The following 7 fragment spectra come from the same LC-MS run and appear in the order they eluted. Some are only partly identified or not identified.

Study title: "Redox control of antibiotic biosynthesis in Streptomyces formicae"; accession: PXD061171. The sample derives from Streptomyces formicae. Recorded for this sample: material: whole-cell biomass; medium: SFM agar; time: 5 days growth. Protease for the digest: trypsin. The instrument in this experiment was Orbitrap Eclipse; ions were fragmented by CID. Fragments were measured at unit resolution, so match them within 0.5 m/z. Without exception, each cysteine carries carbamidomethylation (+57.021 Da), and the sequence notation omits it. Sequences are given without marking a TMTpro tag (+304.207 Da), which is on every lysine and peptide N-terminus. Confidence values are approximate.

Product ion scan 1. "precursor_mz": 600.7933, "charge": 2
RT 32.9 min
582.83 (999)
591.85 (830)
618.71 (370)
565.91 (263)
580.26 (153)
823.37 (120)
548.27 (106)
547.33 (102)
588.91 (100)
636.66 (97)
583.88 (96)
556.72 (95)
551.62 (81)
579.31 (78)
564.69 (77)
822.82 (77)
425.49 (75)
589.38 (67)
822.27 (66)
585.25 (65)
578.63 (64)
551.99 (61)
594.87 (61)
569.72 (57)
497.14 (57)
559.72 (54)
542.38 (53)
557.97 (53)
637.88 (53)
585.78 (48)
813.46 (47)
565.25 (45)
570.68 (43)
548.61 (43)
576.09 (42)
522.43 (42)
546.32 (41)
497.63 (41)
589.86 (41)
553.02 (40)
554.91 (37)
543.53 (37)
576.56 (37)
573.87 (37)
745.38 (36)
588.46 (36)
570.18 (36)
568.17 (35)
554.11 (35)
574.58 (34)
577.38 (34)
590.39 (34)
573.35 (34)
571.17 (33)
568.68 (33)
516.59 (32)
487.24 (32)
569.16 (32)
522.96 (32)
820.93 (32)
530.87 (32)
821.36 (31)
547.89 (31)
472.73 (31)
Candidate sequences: not identified

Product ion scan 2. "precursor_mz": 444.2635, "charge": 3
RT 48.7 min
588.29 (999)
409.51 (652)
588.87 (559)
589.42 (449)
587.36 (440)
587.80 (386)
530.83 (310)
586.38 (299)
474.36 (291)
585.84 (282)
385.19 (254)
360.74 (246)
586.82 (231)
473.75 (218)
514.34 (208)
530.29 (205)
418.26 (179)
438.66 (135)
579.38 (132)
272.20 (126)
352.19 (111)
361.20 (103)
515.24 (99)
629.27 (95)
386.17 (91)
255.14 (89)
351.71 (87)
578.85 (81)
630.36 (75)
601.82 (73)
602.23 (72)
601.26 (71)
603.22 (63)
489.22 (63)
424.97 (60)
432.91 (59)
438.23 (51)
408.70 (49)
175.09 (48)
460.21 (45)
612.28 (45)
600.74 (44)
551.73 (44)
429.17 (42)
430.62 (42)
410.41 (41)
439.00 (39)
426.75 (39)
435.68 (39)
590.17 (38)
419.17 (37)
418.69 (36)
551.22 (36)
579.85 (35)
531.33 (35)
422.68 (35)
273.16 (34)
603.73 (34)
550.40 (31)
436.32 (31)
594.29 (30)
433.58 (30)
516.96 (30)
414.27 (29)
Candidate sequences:
1. IAGRDELPR - very likely, 95%
Elemental formula: C51[13C]7H100N16[15N]2O17; Explained intensity: 27%; Bond coverage: 7 of 8; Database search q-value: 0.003; Protein: Putative 6-phospho-beta-glucosidase (KY5_7006, A0A291QKL9)
Explained peaks: y1 = 175.09; y2-NH3 = 255.14; y2 = 272.20; b4^2+ = 352.19; y3 = 385.19; y3 M+1 = 386.17; b5^2+ = 409.51; b1 = 418.26; b6^2+ = 473.75; b2 = 489.22; y4 = 514.34; b7^2+ = 530.29; b8^2+ = 578.85; y5 = 629.27

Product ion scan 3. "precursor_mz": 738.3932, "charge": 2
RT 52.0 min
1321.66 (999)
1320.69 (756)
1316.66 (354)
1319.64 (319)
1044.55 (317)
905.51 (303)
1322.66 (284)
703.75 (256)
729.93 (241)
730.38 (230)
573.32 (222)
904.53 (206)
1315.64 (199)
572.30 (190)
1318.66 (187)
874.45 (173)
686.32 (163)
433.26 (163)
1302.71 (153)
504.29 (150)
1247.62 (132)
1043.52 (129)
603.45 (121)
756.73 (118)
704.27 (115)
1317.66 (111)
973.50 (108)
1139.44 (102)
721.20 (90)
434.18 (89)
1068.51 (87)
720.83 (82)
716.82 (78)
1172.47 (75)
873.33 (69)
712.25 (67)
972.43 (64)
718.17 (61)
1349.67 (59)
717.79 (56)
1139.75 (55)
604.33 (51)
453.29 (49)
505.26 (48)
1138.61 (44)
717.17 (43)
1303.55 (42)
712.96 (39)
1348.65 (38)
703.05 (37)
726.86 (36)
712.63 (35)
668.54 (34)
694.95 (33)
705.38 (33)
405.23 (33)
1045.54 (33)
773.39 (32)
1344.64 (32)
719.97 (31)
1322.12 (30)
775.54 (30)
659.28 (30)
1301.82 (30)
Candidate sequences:
1. QAVTAEYAYR - near certain, 98%
Elemental formula: C60[13C]7H103N15[15N]2O20; Explained intensity: 17%; Bond coverage: 7 of 9; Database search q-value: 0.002; Protein: Phytase-like domain-containing protein (KY5_0552, A0A291Q1F8)
Explained peaks: a1 = 405.23; b1 = 433.26; b2 = 504.29; b2 M+1 = 505.26; y4 = 572.30; b3 = 603.45; b3 M+1 = 604.33; b4-H2O = 686.32; b5 = 775.54; y7 = 873.33; b6 = 904.53; y8 = 972.43; y9 = 1043.52; b8 = 1138.61; b9 = 1301.82

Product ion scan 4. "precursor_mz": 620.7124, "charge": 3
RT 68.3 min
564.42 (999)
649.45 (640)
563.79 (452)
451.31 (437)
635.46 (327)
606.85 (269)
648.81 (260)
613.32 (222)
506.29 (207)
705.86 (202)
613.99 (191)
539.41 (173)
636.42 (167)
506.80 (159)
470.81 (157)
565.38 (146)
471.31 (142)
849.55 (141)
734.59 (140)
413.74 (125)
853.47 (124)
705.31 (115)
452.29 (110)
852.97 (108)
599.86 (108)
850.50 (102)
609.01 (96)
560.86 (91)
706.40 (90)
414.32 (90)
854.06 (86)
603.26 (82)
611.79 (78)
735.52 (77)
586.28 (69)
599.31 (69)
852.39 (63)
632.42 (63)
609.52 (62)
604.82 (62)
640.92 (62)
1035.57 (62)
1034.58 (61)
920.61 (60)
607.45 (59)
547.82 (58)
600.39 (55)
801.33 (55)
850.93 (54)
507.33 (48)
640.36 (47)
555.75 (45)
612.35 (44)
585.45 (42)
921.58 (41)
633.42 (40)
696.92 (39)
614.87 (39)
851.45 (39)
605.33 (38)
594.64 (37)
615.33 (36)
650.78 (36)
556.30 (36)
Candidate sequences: unassigned

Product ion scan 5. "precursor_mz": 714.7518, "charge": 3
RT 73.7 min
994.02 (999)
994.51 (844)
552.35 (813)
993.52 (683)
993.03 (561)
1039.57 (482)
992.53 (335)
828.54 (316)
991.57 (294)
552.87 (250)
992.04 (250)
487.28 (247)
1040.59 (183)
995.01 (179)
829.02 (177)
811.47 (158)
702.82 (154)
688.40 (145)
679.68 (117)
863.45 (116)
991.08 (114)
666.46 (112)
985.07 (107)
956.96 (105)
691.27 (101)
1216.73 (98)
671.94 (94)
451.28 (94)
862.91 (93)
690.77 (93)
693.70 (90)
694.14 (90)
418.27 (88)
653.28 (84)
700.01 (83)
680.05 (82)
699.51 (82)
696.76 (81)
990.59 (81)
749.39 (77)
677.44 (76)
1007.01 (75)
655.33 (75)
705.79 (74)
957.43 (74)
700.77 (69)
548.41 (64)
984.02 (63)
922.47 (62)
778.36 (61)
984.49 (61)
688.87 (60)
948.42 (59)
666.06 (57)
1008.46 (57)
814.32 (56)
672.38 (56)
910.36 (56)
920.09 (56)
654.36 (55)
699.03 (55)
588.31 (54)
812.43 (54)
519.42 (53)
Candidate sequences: unidentified

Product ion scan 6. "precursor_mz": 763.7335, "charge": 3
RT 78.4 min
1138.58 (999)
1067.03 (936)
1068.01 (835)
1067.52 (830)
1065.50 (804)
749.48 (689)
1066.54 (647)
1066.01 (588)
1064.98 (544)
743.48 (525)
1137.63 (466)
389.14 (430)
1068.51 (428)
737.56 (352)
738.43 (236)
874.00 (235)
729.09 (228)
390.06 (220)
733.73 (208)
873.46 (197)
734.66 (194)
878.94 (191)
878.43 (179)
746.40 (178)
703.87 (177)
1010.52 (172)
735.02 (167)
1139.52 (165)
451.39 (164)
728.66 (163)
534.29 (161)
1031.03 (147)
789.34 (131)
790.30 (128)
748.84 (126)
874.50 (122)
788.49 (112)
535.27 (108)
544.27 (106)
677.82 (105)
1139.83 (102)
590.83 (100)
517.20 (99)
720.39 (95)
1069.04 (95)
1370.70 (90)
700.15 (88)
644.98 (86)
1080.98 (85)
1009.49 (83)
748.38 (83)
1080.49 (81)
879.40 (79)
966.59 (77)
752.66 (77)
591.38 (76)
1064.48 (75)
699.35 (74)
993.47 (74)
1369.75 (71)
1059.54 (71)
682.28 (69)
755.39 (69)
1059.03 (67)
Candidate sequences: not identified

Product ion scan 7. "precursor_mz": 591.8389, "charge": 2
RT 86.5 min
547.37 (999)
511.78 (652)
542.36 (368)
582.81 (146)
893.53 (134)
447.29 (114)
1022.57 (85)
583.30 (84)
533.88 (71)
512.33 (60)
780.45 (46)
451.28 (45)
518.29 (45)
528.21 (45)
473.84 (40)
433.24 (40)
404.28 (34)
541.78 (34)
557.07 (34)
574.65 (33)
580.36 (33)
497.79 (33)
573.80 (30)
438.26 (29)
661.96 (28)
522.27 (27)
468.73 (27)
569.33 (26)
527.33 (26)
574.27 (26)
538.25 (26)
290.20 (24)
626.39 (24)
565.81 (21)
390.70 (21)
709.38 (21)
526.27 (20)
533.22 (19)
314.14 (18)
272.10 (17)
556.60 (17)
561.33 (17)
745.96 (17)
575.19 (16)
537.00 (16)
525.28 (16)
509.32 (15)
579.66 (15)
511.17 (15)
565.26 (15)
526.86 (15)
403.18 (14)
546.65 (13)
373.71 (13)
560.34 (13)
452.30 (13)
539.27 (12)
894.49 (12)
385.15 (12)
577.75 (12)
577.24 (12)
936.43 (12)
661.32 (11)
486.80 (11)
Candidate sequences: unknown